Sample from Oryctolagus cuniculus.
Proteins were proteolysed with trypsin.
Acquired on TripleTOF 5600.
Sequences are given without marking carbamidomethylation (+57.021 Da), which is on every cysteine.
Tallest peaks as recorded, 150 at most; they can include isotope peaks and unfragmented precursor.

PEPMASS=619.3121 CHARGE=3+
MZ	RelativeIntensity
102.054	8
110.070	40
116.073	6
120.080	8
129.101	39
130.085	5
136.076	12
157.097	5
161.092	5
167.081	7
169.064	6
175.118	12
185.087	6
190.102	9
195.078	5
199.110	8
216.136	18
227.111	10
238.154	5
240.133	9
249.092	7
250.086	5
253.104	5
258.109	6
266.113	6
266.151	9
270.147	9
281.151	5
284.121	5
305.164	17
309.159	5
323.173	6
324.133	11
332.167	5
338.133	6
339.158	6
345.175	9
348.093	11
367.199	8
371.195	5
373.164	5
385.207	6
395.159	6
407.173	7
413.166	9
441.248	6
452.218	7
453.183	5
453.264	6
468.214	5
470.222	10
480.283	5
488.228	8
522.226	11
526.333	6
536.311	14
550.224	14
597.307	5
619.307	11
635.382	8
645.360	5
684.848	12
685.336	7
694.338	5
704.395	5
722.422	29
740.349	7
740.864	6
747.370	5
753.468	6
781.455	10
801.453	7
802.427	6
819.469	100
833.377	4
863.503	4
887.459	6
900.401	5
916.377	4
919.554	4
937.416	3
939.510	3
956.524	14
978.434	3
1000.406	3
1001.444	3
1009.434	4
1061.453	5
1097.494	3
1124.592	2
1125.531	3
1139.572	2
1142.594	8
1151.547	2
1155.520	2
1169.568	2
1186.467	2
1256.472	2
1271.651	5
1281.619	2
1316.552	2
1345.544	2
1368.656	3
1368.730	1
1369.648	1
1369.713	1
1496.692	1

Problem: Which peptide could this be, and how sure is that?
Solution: [Acetyl]-TSKEPEGEHPSVTLFR
How sure: very high, 98%

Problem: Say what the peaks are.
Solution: 819.469 = y7, 110.070 = H immonium, 722.422 = y6, 305.164 = y2-NH3, 536.311 = y4, 550.224 = int PEGEH, 956.524 = y8, 175.118 = y1, 684.848 = y12^2+, 619.307 = precursor^3+, 470.222 = b4-H2O, 345.175 = int SKE, 413.166 = int EPEG, 635.382 = y5, 488.228 = b4, 120.080 = F immonium, 1142.594 = y10, 102.054 = E immonium, 740.349 = y13-H2O^2+, 801.453 = y7-H2O, 116.073 = a1, 266.113 = int PEG-H2O, 740.864 = y13-NH3^2+, 802.427 = y7-NH3, 385.207 = int PSVT, 284.121 = int PEG, 645.360 = int PSVTLF, 704.395 = y6-H2O, 900.401 = b8, 1271.651 = y11, 939.510 = y8-NH3, 1124.592 = y10-H2O

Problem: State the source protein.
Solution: N-acyl-aliphatic-L-amino acid amidohydrolase (ACY1, A0A5F9DJR5), residues 2 to 17.

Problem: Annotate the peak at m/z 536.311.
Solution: At m/z 536.311 the ion is y4, which denotes the last 4 residues (TLFR), charge 1+.

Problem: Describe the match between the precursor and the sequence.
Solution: Theoretical m/z = 619.3110, thus error = +1.8 ppm.

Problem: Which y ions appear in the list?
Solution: y1, y4, y5, y6, y7, y8, y10, y11 and y12.